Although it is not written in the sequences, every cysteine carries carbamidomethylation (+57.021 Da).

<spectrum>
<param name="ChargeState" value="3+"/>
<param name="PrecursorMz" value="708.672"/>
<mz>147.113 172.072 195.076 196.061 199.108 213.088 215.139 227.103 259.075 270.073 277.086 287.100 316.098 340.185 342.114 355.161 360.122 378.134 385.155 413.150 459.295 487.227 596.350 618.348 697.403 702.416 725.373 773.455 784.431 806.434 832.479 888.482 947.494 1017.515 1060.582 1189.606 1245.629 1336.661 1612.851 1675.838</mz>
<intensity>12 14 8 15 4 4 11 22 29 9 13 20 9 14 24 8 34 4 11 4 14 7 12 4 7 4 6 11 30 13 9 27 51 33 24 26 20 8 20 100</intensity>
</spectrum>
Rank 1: EM(+15.99)TAPELM(+15.99)ELYSTHAQLK
Confidence: 99%
Mods: oxidation on M2 and oxidation on M8
Molecular formula: C91H146N22O32S2
Calculated monoisotopic mass: 2122.9915 Da
Intensity explained: 56%
Cleavages seen: 12 of 17
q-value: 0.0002
Annotated peaks:
147.11 y1
459.30 y4
596.35 y5
697.40 y6
784.43 y7
947.49 y8
1060.58 y9
1336.66 y11
725.37 y12++
1675.84 y14
277.09 b2
378.13 b3
213.09 b2-CH4SO
259.08 b2-H2O
360.12 b3-H2O
199.11 int PE-CO
227.10 int PE
340.19 int PEL

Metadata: Species in the dataset: Spodoptera frugiperda and Trichoplusia ni. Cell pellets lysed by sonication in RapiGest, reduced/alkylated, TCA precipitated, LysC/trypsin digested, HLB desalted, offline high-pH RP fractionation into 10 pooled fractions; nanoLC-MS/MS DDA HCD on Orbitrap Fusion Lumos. Experimental condition: strain: High Five; material: cells; extract: tryptic peptides, high pH reversed-phase prefractionated; method: MaxQuant Andromeda peak list, HCD FTMS. The digest was prepared with trypsin. Fragment m/z values are singly charged equivalents where a charge could be assigned, and as recorded otherwise.